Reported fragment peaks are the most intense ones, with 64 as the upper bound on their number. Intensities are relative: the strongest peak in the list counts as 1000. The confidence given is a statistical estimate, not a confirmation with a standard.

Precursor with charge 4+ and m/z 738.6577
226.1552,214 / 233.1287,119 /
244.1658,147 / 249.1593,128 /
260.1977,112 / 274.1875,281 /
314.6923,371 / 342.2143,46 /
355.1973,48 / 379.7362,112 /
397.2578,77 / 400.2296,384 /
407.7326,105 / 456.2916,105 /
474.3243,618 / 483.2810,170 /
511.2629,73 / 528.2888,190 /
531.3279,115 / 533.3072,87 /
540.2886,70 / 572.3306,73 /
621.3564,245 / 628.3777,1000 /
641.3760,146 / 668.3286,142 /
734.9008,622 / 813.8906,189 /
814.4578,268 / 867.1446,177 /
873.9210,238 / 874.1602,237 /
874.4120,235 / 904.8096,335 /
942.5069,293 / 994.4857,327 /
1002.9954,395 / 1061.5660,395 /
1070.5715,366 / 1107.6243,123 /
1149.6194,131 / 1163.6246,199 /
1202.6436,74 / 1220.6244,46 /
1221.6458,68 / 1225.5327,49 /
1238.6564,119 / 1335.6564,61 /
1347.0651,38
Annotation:
260.20 y2
397.26 y3
474.32 y8 2+
1107.62 b10
1238.66 b11
1003.00 b18 2+
994.49 b18-NH3 2+
What it could be:
  QLVARPDVVEMHDVTAQDPKLLVHLK - 60%

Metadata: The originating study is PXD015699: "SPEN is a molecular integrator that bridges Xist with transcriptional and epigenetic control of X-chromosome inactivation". The specimen is from Mus musculus. Sample conditions: material: nuclear extract; extract: GFP-trap immunoprecipitate. Cleaved with trypsin. The instrument was Q Exactive HF-X, and the fragmentation method was HCD.